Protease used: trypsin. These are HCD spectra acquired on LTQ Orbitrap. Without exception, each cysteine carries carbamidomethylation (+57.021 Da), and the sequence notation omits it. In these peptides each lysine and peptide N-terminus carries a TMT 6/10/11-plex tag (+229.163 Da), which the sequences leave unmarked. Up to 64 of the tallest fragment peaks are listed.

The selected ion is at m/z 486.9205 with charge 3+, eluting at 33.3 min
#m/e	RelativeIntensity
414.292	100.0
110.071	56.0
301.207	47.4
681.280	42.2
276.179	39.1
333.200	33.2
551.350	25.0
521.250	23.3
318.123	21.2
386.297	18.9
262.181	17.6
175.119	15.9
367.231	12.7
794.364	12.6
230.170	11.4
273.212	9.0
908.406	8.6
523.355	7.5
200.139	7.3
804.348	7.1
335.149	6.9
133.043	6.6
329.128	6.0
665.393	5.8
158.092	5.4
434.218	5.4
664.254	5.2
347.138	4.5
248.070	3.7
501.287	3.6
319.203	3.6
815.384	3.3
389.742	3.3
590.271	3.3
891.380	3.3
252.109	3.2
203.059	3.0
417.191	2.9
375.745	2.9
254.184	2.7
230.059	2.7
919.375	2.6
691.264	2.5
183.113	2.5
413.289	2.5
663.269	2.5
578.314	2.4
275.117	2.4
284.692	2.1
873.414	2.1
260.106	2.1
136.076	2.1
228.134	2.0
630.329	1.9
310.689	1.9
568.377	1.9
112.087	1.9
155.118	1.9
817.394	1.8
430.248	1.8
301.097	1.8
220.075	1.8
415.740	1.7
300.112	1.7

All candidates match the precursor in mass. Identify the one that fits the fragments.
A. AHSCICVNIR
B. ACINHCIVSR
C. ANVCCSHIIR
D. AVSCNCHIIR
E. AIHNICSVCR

Best fit: E
b and y ion matches: 2 for A, 2 for B, 2 for C, 2 for D and 14 for E.

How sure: 0.99
Assigned peaks:
175.12: y1
335.15: y2
434.22: y3
521.25: y4
681.28: y5
794.36: y6
908.41: y7
301.21: b1
414.29: b2
551.35: b3
276.18: b3++
665.39: b4
333.20: b4++
389.74: b5++
158.09: y1-NH3
318.12: y2-NH3
417.19: y3-NH3
663.27: y5-H2O
664.25: y5-NH3
891.38: y7-NH3
273.21: a1
386.30: a2
523.36: a3
200.14: int NI-CO
220.08: int CS-CO
228.13: int NI
230.06: int CS-H2O
248.07: int CS
252.11: int HN
260.11: int VC
329.13: int CSV-H2O
347.14: int CSV
110.07: imm H
112.09: imm R-NH3
133.04: imm C(cam)
230.17: tag ion